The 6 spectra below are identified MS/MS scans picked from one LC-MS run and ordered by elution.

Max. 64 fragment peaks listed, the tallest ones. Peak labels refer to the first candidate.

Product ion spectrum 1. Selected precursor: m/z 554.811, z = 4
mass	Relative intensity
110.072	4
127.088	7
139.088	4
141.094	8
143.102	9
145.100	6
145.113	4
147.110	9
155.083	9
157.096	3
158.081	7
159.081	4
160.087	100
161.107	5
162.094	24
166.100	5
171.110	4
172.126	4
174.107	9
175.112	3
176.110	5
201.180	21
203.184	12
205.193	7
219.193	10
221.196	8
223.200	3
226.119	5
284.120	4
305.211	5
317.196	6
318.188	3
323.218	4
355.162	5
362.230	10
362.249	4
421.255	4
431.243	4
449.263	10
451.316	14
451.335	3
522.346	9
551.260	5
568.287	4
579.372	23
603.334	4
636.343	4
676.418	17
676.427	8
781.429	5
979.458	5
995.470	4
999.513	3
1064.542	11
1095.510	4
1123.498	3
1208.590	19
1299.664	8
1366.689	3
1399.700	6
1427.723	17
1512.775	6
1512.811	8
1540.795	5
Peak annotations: 451.316 is y1; 522.346 is y2; 579.372 is y3; 676.427 is y4; 362.230 is b1; 449.263 is b2; 603.334 is b4; 1299.664 is b11; 1427.723 is b13; 1540.795 is b14; 999.513 is b8-NH3; 305.211 is whole tag
Sequences that fit:
1. (itraq8)-GSPGEAGRPGEAGLPGAK(itraq8) | high
Modifications: an iTRAQ 8-plex tag on the N-terminus and an iTRAQ 8-plex tag on K18 | Calculated mass: 2215.2171 Da | Protein match: Collagen alpha-1(I) chain (Col1a1, P11087) | Stretches of unproven order: P3-G4, E5-E11, A12-G13

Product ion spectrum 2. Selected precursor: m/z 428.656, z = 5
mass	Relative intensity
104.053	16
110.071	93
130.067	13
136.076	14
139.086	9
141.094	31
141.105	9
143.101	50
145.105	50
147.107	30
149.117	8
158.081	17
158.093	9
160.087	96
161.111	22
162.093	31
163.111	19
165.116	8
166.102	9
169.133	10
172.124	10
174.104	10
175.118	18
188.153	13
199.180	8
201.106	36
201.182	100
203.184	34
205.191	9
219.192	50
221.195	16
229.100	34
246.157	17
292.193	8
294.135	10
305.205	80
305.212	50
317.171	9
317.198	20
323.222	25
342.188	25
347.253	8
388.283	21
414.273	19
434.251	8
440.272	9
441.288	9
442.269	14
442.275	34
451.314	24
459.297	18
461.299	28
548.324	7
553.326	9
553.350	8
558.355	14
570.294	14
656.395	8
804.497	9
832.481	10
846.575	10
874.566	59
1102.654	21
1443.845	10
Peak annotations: 451.314 is y1; 442.269 is b1; 874.566 is b2; 292.193 is b2^3+; 1102.654 is b4; 1443.845 is b7; 548.324 is y2-NH3; 656.395 is b6-NH3^2+; 414.273 is a1; 846.575 is a2; 104.053 is imm(M); 110.071 is imm(H); 305.212 is whole tag
Sequences that fit:
1. (itraq8)-HK(itraq8)PMLIDMNK(itraq8) | high
Modifications: an iTRAQ 8-plex tag on the N-terminus, an iTRAQ 8-plex tag on K2 and an iTRAQ 8-plex tag on K10 | Calculated mass: 2138.2472 Da | Protein match: Plectin (Plec, Q9QXS1) | Stretches of unproven order: P3-M4, L5-D7, M8-N9

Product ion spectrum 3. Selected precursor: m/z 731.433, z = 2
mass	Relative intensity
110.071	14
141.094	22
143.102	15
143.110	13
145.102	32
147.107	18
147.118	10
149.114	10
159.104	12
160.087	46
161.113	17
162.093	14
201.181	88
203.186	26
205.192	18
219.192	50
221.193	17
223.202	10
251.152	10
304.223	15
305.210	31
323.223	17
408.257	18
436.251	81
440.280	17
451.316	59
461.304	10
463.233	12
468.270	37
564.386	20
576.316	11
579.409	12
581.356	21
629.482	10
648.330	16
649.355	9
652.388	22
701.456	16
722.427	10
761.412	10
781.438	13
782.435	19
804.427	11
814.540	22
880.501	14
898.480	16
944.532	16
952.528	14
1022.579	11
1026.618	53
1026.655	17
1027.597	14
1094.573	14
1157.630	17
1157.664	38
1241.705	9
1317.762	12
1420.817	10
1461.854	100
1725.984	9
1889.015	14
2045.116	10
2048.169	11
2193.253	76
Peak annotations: 451.316 is y1; 701.456 is y3; 814.540 is y4; 1026.618 is y6; 436.251 is b1; 648.330 is b3; 761.412 is b4; 408.257 is a1; 722.427 is p-H2O^2+; 1461.854 is p; 110.071 is imm(H); 305.210 is whole tag
Sequences that fit:
1. (itraq8)-MPDLHLK(itraq8) | high
Modifications: an iTRAQ 8-plex tag on the N-terminus and an iTRAQ 8-plex tag on K7 | Calculated mass: 1460.8635 Da | Protein match: AHNAK nucleoprotein (Ahnak, E9Q616) | Stretches of unproven order: P2-D3, H5-L6

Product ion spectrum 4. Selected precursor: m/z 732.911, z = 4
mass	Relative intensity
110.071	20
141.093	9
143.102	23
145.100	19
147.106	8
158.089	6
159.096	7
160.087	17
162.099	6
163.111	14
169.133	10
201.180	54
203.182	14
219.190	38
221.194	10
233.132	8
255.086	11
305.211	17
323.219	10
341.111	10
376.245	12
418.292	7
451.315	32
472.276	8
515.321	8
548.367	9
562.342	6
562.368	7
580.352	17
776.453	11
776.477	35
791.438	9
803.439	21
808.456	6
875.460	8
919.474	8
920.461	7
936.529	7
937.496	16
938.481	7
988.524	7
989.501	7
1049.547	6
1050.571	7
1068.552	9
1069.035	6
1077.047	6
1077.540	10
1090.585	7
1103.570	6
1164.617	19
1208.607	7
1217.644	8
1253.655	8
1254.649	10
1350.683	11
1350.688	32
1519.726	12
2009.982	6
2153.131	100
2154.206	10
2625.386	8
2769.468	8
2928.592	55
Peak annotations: 451.315 is y1; 580.352 is y2; 776.477 is y4; 376.245 is b1; 808.456 is b4; 937.496 is b5; 1050.571 is b6; 1164.617 is b7; 1350.688 is b9; 2153.131 is b16; 1077.047 is b16^2+; 562.342 is y2-H2O; 515.321 is b2-NH3; 791.438 is b4-NH3; 919.474 is b5-H2O; 920.461 is b5-NH3; 1217.644 is b8-H2O; 875.460 is b12-NH3^2+; 1068.552 is b16-NH3^2+; 2928.592 is p; 305.211 is whole tag; 1077.540 is b16^2+ 13C
Sequences that fit:
1. (itraq8)-ARFEELNADLFRGTLDPVEK(itraq8) | fairly high
Modifications: an iTRAQ 8-plex tag on the N-terminus and an iTRAQ 8-plex tag on K20 | Calculated mass: 2927.5966 Da | Protein match: Heat shock cognate 71 kDa protein (Hspa8, P63017) | Stretches of unproven order: R2-E4, A8-D9, L10-D16, P17-V18

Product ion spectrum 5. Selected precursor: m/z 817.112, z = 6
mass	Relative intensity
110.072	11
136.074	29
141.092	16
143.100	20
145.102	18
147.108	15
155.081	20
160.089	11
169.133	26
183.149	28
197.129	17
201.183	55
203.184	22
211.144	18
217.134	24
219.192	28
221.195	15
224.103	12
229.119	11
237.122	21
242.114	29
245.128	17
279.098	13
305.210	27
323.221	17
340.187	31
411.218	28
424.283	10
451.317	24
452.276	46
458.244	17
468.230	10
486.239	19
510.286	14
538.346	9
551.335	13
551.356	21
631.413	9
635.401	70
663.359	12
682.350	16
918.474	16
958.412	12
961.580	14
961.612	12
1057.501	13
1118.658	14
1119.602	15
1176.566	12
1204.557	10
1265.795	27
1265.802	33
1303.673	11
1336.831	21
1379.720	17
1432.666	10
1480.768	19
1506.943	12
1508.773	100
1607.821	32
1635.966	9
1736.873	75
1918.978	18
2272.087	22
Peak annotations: 451.317 is y1; 538.346 is y2; 635.401 is y3; 1265.802 is y6; 1336.831 is y7; 1506.943 is y9; 1635.966 is y10; 452.276 is b1; 551.356 is b2; 1119.602 is b7; 1379.720 is b9; 1508.773 is b10; 1607.821 is b11; 1736.873 is b12; 918.474 is b13^2+; 2272.087 is b17; 1918.978 is b14-H2O; 424.283 is a1; 1480.768 is a10; 155.081 is internal GP; 169.133 is internal VP-CO; 183.149 is internal PL-CO; 197.129 is internal VP; 211.144 is internal PL; 217.134 is internal PF-CO; 224.103 is internal PGS-H2O; 229.119 is internal EV; 242.114 is internal PGS; 245.128 is internal PF; 279.098 is internal YD; 340.187 is internal PLE; 136.074 is imm(Y); 305.210 is whole tag
Sequences that fit:
1. (itraq8)-FVPREEGPYEVEVTYDGVPVPGSPFPLEAVAPTK(itraq8)PSK(itraq8) | fairly high
Modifications: an iTRAQ 8-plex tag on the N-terminus, an iTRAQ 8-plex tag on K34 and an iTRAQ 8-plex tag on K37 | Calculated mass: 4896.6358 Da | Protein match: Filamin-A (Flna, Q8BTM8) | Stretches of unproven order: P3-G7, P8-Y9, T14-G17, V18-L27, A29-V30, P32-K34

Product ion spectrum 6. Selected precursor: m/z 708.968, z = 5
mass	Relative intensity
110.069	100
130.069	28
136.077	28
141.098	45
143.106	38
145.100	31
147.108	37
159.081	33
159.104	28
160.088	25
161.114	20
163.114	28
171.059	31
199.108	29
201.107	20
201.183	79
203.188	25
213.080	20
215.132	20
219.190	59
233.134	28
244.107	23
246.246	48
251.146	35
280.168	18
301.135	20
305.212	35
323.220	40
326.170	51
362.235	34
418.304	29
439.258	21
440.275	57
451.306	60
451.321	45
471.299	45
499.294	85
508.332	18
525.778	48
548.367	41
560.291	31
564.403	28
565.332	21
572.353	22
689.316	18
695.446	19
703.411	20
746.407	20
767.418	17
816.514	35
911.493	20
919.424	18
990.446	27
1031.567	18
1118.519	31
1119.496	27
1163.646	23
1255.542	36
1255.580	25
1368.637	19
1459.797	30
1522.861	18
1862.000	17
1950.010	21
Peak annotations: 689.316 is y5; 919.424 is y7; 990.446 is y8; 1118.519 is y9; 1255.580 is y10; 1368.637 is y11; 362.235 is b1; 499.294 is b2; 525.778 is b7^2+; 1163.646 is b8; 1862.000 is b14; 471.299 is a2; 326.170 is internal PLD; 439.258 is internal PLDL; 110.069 is imm(H); 305.212 is whole tag
Sequences that fit:
1. (itraq8)-GHPEPLDLHLGMFLPTLLHQATEEQQER | fairly high
Modifications: an iTRAQ 8-plex tag on the N-terminus | Calculated mass: 3539.8138 Da | Stretches of unproven order: P3-D7, H9-L14, P15-L17, T22-E23, E24-R28

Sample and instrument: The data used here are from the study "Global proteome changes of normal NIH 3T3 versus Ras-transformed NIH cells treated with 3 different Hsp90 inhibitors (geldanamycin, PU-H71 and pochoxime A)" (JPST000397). Source organism: Mus musculus. Sample conditions: material: cultured fibroblast cells; time: 24 h treatment; medium: DMEM with 10% fetal bovine serum; mixed in run: normal NIH-3T3 and Ras-transformed NIH-3T3 cells treated with vehicle (DMSO), geldanamycin, PU-H71 or pochoxime A. Protein digestion was performed with trypsin. The experiment used TripleTOF 5600 as its mass spectrometer.